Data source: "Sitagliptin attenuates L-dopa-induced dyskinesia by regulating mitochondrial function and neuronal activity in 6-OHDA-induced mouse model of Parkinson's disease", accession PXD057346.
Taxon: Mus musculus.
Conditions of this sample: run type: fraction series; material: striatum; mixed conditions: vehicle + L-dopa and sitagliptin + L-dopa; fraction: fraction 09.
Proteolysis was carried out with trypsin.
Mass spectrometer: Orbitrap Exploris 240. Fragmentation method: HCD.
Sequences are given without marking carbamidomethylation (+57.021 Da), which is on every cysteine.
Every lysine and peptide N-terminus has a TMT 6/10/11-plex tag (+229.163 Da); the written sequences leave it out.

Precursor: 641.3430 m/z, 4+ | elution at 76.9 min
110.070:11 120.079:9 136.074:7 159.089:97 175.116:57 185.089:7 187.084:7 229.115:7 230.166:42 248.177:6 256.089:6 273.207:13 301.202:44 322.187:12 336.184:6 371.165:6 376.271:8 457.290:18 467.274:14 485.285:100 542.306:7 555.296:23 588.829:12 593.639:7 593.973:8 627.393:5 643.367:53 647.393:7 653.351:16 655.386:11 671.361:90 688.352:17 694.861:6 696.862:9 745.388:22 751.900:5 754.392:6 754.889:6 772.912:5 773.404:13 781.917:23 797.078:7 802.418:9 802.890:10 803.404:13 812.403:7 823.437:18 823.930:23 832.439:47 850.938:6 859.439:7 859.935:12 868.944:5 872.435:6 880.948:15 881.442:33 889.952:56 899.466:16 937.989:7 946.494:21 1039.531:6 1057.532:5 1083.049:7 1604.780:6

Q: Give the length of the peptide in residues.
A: It has 18 residues.

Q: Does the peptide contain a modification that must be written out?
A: No.

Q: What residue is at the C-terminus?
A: It is arginine (R).

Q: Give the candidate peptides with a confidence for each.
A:
#1 APSWIDTGLSEMRLEKDR	99%

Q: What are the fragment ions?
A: 485.29 (b3), 159.09 (imm(W)), 671.36 (b4), 175.12 (y1), 889.95 (y13 2+), 643.37 (a4), 832.44 (y12 2+), 301.20 (b1), 230.17 (cleaved tag), 881.44 (y13-NH3 2+), 781.92 (y11 2+), 555.30 (y12 3+), 823.93 (y12-NH3 2+), 946.49 (y14 2+), 457.29 (a3), 823.44 (y12-H2O 2+), 688.35 (y9-NH3 2+), 899.47 (b6), 653.35 (y8 2+), 880.95 (y13-H2O 2+), 467.27 (b3-H2O), 773.40 (y11-NH3 2+), 273.21 (a1), 588.83 (y7 2+), 696.86 (y9 2+), 593.97 (y13 3+ M+1), 185.09 (int. PS), 593.64 (y13 3+), 937.99 (y14-NH3 2+), 229.12 (int. ID), 1083.05 (y16 2+), 647.39 (y3), 371.17 (int. PSW), 1039.53 (y15 2+), 1057.53 (b8), 772.91 (y11-H2O 2+)